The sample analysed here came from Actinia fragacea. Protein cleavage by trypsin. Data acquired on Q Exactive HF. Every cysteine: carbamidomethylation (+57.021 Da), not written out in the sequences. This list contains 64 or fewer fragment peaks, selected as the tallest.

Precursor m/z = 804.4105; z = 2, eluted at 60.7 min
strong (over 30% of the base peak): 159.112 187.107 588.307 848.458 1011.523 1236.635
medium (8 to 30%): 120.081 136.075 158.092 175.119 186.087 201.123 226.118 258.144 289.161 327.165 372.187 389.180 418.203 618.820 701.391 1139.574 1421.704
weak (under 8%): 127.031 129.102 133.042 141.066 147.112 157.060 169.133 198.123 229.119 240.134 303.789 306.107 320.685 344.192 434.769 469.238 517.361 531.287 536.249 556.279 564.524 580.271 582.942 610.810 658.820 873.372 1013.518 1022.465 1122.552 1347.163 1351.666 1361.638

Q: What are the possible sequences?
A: SVANPQYFLGIEGGR
P(correct): 99%
Other possibilities: none found

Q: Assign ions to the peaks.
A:
* 175.119 = y1
* 289.161 = y3
* 418.203 = y4
* 531.287 = y5
* 588.307 = y6
* 701.391 = y7
* 848.458 = y8
* 1011.523 = y9
* 1139.574 = y10
* 1236.635 = y11
* 618.820 = y11++
* 1421.704 = y13
* 187.107 = b2
* 258.144 = b3
* 372.187 = b4
* 469.238 = b5
* 158.092 = y1-NH3
* 1122.552 = y10-NH3
* 240.134 = b3-H2O
* 580.271 = b6-NH3
* 159.112 = a2
* 344.192 = a4
* 186.087 = internal AN
* 198.123 = internal PQ-CO
* 226.118 = internal PQ
* 389.180 = internal PQY
* 536.249 = internal PQYF
* 120.081 = immonium F
* 136.075 = immonium Y

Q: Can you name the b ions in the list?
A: b2, b3, b4 and b5.

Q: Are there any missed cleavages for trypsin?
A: None present.

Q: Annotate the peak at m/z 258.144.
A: m/z 258.144 corresponds to b3, i.e. the first 3 residues (SVA), charge 1+.